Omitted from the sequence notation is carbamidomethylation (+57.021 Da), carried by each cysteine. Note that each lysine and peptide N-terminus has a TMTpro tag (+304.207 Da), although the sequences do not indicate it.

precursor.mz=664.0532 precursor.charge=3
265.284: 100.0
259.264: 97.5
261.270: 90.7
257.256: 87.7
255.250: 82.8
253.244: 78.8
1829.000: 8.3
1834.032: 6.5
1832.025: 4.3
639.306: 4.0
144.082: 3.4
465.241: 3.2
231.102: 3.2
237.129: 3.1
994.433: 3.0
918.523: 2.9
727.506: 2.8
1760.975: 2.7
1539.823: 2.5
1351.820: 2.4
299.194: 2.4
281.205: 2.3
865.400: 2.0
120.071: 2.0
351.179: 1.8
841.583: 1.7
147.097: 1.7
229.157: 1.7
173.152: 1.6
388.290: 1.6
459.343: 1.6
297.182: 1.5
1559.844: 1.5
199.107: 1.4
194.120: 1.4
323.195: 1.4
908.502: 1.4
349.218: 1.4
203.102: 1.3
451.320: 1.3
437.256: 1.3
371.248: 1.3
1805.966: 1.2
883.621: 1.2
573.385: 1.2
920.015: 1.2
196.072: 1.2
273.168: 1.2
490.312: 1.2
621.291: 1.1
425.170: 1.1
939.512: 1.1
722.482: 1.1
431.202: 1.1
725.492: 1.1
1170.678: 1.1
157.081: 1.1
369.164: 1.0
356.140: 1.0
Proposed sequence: CSSPEEIKK
ID confidence: 90%
Other candidates: none
Chemical formula: C68[13C]21H151N15[15N]6O26S
Monoisotopic mass: 1989.1386 Da
Precursor mass error: -0.4 ppm
Bonds covered: 6 of 8
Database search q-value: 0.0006
Protein: Destrin (Dstn, G3GVX2)
Location: 23-31
Organism: Cricetulus griseus
Precursor neutral mass: 1989.138 Da
Peak identities:
265.284: 100.0 <?>
259.264: 97.5 <?>
261.270: 90.7 <?>
257.256: 87.7 <?>
255.250: 82.8 <?>
253.244: 78.8 <?>
1829.000: 8.3 <?>
1834.032: 6.5 <?>
1832.025: 4.3 <?>
639.306: 4.0 <b3>
144.082: 3.4 <?>
465.241: 3.2 <b1>
231.102: 3.2 <?>
237.129: 3.1 <?>
994.433: 3.0 <b6>
918.523: 2.9 <?>
727.506: 2.8 <?>
1760.975: 2.7 <?>
1539.823: 2.5 <b8>
1351.820: 2.4 <y6>
299.194: 2.4 <?>
281.205: 2.3 <?>
865.400: 2.0 <b5>
120.071: 2.0 <?>
351.179: 1.8 <?>
841.583: 1.7 <?>
147.097: 1.7 <?>
229.157: 1.7 <?>
173.152: 1.6 <?>
388.290: 1.6 <?>
459.343: 1.6 <?>
297.182: 1.5 <?>
1559.844: 1.5 <?>
199.107: 1.4 <?>
194.120: 1.4 <?>
323.195: 1.4 <?>
908.502: 1.4 <?>
349.218: 1.4 <?>
203.102: 1.3 <?>
451.320: 1.3 <y1>
437.256: 1.3 <a1>
371.248: 1.3 <?>
1805.966: 1.2 <?>
883.621: 1.2 <y2>
573.385: 1.2 <?>
920.015: 1.2 <?>
196.072: 1.2 <?>
273.168: 1.2 <?>
490.312: 1.2 <?>
621.291: 1.1 <b3-H2O>
425.170: 1.1 <?>
939.512: 1.1 <?>
722.482: 1.1 <?>
431.202: 1.1 <?>
725.492: 1.1 <?>
1170.678: 1.1 <?>
157.081: 1.1 <?>
369.164: 1.0 <?>
356.140: 1.0 <?>

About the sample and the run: The origin of the sample is Cricetulus griseus. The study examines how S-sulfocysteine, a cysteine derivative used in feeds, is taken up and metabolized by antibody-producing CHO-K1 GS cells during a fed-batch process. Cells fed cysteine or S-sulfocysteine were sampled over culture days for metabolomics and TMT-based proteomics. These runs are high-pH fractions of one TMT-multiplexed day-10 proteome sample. Sample conditions: run type: fraction series; strain: CHO-K1 GS; material: cells; extract: tryptic peptides, high pH reversed-phase fraction; fraction: fraction 2. Digestion: trypsin. Data were collected on timsTOF Pro.